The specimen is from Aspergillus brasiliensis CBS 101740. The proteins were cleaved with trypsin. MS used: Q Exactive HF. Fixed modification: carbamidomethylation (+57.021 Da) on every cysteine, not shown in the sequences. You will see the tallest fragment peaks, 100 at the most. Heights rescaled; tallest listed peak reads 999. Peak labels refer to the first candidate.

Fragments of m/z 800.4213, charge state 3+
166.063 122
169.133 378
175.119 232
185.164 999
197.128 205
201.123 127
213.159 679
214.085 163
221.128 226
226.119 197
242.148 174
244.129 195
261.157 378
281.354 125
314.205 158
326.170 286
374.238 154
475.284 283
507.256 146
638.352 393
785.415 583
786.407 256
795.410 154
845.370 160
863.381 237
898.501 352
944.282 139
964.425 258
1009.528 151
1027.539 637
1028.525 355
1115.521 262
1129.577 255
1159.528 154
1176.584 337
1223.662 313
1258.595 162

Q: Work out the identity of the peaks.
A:
261.157: y2 +NK
374.238: y3 +L
475.284: y4 +T
638.352: y5 +Y
785.415: y6 +F
898.501: y7 +L
1027.539: y8 +E
1223.662: y10 +PV
213.159: b2 +LV
314.205: b3 +T
1176.584: b10
244.129: y2-NH3
1009.528: y8-H2O
185.164: a2
169.133: internal-PV-CO
197.128: internal-PV
201.123: internal-VT
326.170: internal-PVE

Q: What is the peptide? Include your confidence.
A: LVTPEKEYTDPVELFYTLNK [0.99]

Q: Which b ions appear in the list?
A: b2, b3 and b10.

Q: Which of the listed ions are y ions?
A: y2, y3, y4, y5, y6, y7, y8 and y10.